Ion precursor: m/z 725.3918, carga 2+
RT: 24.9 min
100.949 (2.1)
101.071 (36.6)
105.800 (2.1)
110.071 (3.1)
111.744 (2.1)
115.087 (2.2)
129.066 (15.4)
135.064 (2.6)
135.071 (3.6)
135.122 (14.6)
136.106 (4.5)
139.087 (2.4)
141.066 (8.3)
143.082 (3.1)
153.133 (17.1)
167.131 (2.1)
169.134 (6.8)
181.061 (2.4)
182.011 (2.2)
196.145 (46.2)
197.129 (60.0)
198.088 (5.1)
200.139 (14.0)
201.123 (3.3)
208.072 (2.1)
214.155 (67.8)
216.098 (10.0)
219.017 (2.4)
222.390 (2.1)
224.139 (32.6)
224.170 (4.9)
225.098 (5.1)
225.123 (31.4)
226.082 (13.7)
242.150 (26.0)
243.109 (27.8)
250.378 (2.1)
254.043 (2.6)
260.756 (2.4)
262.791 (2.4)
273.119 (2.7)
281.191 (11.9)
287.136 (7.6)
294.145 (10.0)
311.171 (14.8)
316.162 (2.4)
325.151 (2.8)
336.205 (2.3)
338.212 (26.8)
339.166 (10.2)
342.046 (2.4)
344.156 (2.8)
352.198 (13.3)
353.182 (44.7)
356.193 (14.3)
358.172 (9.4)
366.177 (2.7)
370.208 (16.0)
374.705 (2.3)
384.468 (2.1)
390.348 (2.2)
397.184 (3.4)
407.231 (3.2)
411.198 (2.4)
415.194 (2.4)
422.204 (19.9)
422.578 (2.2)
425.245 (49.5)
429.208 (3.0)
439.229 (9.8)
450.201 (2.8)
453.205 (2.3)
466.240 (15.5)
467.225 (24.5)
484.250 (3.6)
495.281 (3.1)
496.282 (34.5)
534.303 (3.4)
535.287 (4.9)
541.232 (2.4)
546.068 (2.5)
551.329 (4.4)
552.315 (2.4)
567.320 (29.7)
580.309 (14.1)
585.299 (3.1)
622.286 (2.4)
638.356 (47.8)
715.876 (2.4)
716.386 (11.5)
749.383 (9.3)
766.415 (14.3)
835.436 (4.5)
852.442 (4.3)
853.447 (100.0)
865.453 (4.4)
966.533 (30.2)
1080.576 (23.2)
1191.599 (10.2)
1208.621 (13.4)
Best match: QLQNISQAAASGGAK(+6)
ID confidence: confident, 99%
Mods: a heavy SILAC label on K15
Theoretical neutral mass: 1448.7679 Da
Cleavages seen: 13 of 14
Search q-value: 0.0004
From protein: Cytoplasmic dynein 1 heavy chain 1 (Dync1h1, Q9JHU4)
Precursor neutral mass: 1448.769 Da
Residues the ladder does not order: Q1-L2
Fragment matches: {"a1": 101.071, "int(AA-CO)": 115.087, "int(GA)": 129.066, "y1-H2O": 135.122, "y1-NH3": 136.106, "int(AA)": 143.082, "y1": 153.133, "int(SQ-H2O)": 198.088, "int(IS)": 201.123, "a2": 214.155, "int(SQ)": 216.098, "b2-H2O": 224.139, "y2": 224.170, "b2-NH3": 225.123, "b2": 242.150, "int(QN)": 243.109, "int(ASGG)": 273.119, "y3": 281.191, "int(SQA)": 287.136, "y8-NH3++": 311.171, "y4": 338.212, "b3-H2O": 352.198, "b3-NH3": 353.182, "int(LQN)": 356.193, "int(SQAA)": 358.172, "b3": 370.208, "y9-H2O++": 374.705, "y5-H2O": 407.231, "y5": 425.245, "b4-H2O": 466.240, "b4-NH3": 467.225, "b4": 484.250, "y6": 496.282, "y7": 567.320, "b5-NH3": 580.309, "y8": 638.356, "prec-H2O++": 716.386, "y9-NH3": 749.383, "y9": 766.415, "y10-H2O": 835.436, "y10": 853.447, "b8-H2O": 865.453, "y11": 966.533, "y12": 1080.576, "y13-NH3": 1191.599, "y13": 1208.621}

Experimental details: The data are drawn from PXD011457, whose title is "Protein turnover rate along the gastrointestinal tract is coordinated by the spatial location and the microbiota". Sample origin: Mus musculus. Conditions of this sample: treatment: germ-free. Proteins were digested with trypsin. The fragments were produced by HCD.